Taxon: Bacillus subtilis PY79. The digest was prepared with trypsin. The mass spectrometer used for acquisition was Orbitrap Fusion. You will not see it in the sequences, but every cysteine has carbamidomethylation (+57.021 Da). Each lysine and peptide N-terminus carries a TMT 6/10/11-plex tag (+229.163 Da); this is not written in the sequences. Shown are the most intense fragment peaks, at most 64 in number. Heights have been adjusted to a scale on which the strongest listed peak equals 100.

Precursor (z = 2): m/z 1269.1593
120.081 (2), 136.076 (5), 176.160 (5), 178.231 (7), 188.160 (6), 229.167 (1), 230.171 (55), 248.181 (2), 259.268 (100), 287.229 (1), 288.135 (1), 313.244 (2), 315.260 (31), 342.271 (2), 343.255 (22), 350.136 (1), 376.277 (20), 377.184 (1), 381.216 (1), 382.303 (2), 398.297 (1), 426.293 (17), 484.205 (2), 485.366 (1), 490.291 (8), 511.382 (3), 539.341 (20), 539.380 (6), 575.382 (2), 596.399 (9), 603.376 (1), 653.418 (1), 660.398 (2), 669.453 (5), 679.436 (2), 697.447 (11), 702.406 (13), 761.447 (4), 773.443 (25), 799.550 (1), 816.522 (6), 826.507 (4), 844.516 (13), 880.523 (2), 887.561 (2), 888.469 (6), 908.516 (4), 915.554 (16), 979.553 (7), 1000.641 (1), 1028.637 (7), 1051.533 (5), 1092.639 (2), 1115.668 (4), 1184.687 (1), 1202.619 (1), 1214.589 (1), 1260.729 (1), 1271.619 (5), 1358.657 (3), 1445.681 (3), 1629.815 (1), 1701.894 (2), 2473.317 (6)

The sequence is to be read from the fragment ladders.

In neutral form, the 2+ precursor at m/z 1269.1593 has a mass of 2536.304 Da.

From a start of water plus a proton (19.018), the y ions read from the C-terminal end:
y1 376.277: +357.259 = K(+229.16)
y2 539.341: +163.064 = Y
y3 702.406: +163.065 = Y
y4 773.443: +71.037 = A
y5 888.469: +115.026 = D
y6 1051.533: +163.064 = Y
y7 1214.589: +163.056 = Y
y8 1271.619: +57.030 = G
y9 1358.657: +87.038 = S
y10 1445.681: +87.024 = S
y12 1629.815: +184.134 = a gap that may be A + L/I (this step gives no order)
Gap between the last y ion and the whole peptide (MH+): 907.50 = an unread stretch

From a start of one proton (1.007), the b ions read from the N-terminal end:
b1 343.255: +342.248 = L/I with the terminal +229.16
b2 490.291: +147.036 = M(+15.99)
b3 603.376: +113.085 = L/I
b4 660.398: +57.022 = G
b5 761.447: +101.049 = T
b6 908.516: +147.069 = F
b7 979.553: +71.037 = A
b8 1092.639: +113.086 = L/I

The assignment is IM[+15.9949]LGTFALSSGYYDAYYK, and calculation gives its mass as 2536.297 Da. The masses do not tell L from I, so that choice is not read from the ladders.

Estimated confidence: 99%
Fragment matches: tag ion = 230.171; a1 = 315.260; y4 = 773.443; b1 = 343.255; y2 = 539.341; y1 = 376.277; b2-CH4SO = 426.293; b7-CH4SO = 915.554; y3 = 702.406; b6-CH4SO = 844.516; b5-CH4SO = 697.447; b4-CH4SO = 596.399; b2 = 490.291; b7 = 979.553; b8-CH4SO = 1028.637; y5 = 888.469; b3-CH4SO = 539.380; imm Y = 136.076; y6 = 1051.533; y8 = 1271.619; b6 = 908.516; b5 = 761.447; b9-CH4SO = 1115.668; y9 = 1358.657; y10 = 1445.681; a3 = 575.382; imm F = 120.081; b8 = 1092.639; a6 = 880.523; b4 = 660.398; int. YDA = 350.136; b3 = 603.376; y7 = 1214.589; y12 = 1629.815; int. GTFA = 377.184